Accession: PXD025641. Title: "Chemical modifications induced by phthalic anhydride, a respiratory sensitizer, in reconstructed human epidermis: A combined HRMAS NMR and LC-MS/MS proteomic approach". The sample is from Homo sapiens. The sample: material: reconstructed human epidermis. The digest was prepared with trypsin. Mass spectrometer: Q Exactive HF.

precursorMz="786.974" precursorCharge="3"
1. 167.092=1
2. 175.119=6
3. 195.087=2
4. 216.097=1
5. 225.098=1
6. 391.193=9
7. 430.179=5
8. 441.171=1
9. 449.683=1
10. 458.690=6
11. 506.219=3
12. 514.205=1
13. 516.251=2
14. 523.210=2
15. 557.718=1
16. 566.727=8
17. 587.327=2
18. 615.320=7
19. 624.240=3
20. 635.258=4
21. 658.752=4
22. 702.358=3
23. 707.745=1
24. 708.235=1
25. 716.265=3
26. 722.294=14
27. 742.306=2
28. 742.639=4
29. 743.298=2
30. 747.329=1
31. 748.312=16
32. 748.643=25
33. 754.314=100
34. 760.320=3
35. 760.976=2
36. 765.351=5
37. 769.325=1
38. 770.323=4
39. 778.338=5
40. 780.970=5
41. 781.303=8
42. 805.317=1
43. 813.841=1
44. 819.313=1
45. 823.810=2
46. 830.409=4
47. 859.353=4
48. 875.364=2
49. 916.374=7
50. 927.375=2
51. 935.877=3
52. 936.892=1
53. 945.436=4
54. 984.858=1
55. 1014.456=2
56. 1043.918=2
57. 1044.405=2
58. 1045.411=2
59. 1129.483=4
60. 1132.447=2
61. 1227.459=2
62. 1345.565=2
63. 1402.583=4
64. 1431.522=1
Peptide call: RQGSSVSQDS(ph)DSEGHSEDSER
How sure: confident, 99%
Mods: phosphorylation on S10
Calculated monoisotopic mass: 2357.8993 Da
Explained intensity: 76%
From protein: Filaggrin (FLG, P20930)
Species: Homo sapiens
Fragment ions: internal-GH-CO = 167.092 | y1 = 175.119 | internal-GH = 195.087 | internal-SQ = 216.097 | internal-HS = 225.098 | y3 = 391.193 | y7 2+ = 430.179 | y8-H2O 2+ = 449.683 | y8 2+ = 458.690 | y4 = 506.219 | y9-H2O 2+ = 514.205 | b5 = 516.251 | y9 2+ = 523.210 | y10-H2O 2+ = 557.718 | y10 2+ = 566.727 | a6 = 587.327 | b6 = 615.320 | y11 2+ = 624.240 | y5 = 635.258 | y12-H3PO4 2+ = 658.752 | y12 2+ = 707.745 | y13-H3PO4 2+ = 716.265 | y6 = 722.294 | parent-H3PO4 3+ = 754.314 | b15-H3PO4 2+ = 770.323 | parent-H2O 3+ = 780.970 | parent-NH3 3+ = 781.303 | b16-H3PO4 2+ = 813.841 | b15 2+ = 819.313 | y15-H3PO4 2+ = 823.810 | b8 = 830.409 | y7 = 859.353 | y8 = 916.374 | b18-H3PO4 2+ = 935.877 | b9 = 945.436 | b18 2+ = 984.858 | b10-H3PO4 = 1014.456 | b20-H3PO4 2+ = 1043.918 | y9 = 1045.411 | b11-H3PO4 = 1129.483 | y10 = 1132.447 | b11 = 1227.459 | b13-H3PO4 = 1345.565 | b14-H3PO4 = 1402.583 | y13-H3PO4 = 1431.522